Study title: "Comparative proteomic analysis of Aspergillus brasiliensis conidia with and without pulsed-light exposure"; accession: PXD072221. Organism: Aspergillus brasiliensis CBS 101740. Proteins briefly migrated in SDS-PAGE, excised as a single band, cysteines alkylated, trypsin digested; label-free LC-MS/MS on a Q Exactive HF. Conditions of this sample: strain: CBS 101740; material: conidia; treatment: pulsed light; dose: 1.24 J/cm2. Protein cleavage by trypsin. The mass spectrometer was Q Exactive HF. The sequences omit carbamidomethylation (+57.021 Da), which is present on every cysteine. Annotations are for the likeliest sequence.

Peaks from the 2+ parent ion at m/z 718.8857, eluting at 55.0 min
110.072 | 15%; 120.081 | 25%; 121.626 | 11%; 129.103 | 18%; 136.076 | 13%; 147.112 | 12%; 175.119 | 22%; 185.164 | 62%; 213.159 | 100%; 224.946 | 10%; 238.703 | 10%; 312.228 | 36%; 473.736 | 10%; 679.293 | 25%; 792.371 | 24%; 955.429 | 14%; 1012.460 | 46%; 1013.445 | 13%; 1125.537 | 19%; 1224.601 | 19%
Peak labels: 147.112 y1 | 679.293 y6 | 792.371 y7 | 955.429 y8 | 1012.460 y9 | 1125.537 y10 | 1224.601 y11 | 213.159 b2 | 312.228 b3 | 129.103 y1-H2O | 185.164 a2 | 136.076 imm(Y)
Plausible peptides: {"IVVIGYISSDDQK": "99%"}
Modifications: none
Formula: C64H105N15O22
Calculated monoisotopic mass: 1435.7559 Da
Backbone bonds with an ion: 7 of 12
From protein: Protein disulfide-isomerase (ASPBRDRAFT_191653, A0A1L9UUR7)
Location: 151-163
Order taken from the database: I1-V2, S8-Q12